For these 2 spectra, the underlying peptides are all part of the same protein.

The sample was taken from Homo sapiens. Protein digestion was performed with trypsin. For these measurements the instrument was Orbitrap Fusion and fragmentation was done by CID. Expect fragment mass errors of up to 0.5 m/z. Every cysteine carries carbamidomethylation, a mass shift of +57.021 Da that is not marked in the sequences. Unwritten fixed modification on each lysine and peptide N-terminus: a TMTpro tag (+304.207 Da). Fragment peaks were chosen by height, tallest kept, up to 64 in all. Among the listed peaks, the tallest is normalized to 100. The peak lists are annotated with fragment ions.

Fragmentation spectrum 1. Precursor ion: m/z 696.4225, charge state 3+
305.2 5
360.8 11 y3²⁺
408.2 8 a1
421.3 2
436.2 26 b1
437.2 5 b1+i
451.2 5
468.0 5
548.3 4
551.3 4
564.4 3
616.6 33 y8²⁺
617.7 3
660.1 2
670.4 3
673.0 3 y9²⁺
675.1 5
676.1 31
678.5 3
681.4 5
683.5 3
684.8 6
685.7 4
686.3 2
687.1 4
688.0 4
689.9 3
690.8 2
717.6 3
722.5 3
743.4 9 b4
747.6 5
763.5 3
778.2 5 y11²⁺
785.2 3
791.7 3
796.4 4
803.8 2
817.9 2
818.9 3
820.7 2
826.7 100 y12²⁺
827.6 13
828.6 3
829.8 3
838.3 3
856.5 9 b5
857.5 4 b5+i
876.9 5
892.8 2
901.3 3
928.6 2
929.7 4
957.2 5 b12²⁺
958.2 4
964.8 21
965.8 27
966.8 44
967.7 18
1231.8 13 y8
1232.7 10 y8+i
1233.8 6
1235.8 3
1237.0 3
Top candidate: MPPLIPAEVDKIR
ID confidence: 99%

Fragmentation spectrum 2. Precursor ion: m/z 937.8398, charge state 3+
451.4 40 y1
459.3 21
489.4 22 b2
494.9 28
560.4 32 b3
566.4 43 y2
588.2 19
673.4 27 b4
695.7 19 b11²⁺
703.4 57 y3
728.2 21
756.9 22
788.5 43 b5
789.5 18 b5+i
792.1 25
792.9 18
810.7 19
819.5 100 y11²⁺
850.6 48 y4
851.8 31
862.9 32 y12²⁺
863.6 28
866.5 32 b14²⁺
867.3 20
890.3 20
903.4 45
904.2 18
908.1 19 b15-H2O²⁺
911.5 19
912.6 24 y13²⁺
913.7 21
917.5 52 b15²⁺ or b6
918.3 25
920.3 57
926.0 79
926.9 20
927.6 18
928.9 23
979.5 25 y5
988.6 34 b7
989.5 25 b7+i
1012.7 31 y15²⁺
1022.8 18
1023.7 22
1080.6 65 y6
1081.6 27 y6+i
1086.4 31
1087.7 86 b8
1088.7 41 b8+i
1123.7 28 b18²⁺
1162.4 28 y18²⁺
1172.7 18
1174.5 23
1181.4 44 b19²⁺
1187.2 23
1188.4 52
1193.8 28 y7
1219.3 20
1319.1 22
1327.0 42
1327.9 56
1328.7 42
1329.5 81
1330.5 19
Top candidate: ALALDEAVSQSTQITEFHDK
ID confidence: 99%

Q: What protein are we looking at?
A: Microtubule-actin cross-linking factor 1, isoforms 6/7 (MACF1, O94854).